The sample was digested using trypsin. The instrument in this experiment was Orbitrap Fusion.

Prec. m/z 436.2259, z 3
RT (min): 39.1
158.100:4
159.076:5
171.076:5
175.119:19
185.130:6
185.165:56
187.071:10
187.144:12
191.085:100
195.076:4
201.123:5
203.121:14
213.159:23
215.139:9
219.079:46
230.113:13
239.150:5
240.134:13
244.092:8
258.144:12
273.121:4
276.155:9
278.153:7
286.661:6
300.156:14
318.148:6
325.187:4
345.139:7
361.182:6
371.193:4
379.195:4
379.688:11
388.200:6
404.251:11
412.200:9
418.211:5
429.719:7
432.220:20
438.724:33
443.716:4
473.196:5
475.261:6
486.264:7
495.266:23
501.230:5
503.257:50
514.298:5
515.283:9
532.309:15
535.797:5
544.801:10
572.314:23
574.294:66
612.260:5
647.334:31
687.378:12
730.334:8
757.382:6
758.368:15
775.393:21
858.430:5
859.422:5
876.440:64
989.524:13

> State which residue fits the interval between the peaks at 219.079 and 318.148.
The distance between the peaks is 99.069, which fits the residue mass of valine (V), 99.068.

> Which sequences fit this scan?
SMVLTQDQKEK
Reliability: 99%

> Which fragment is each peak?
185.165 (int(VL-CO)) | 187.144 (int(LT-CO)) | 191.085 (a2) | 213.159 (int(VL)) | 215.139 (int(LT)) | 219.079 (b2) | 230.113 (int(TQ)) | 244.092 (int(QD)) | 258.144 (y2-H2O) | 276.155 (y2) | 318.148 (b3) | 345.139 (int(TQD)) | 379.195 (y6-H2O++) | 379.688 (y6-NH3++) | 388.200 (y6++) | 404.251 (y3) | 429.719 (y7-H2O++) | 438.724 (y7++) | 473.196 (int(TQDQ)) | 486.264 (y8-H2O++) | 495.266 (y8++) | 501.230 (int(DQKE)) | 514.298 (y4-H2O) | 515.283 (y4-NH3) | 532.309 (y4) | 535.797 (y9-H2O++) | 544.801 (y9++) | 647.334 (y5) | 757.382 (y6-H2O) | 758.368 (y6-NH3) | 775.393 (y6) | 858.430 (y7-H2O) | 859.422 (y7-NH3) | 876.440 (y7) | 989.524 (y8)

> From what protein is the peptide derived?
ATP-dependent zinc metalloprotease FtsH (ftsH, Q5LNU8, Ruegeria pomeroyi), residues 404 to 414.

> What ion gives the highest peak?
Ion: a2. m/z: 191.085. Corresponds to the first 2 residues (SM), charge 1+, minus CO.

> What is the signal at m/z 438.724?
The ion observed at m/z 438.724 is y7++. It represents the last 7 residues (TQDQKEK), charge 2+.

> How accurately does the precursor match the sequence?
Compared with the calculated m/z (436.2272), the error amounts to -3.0 ppm.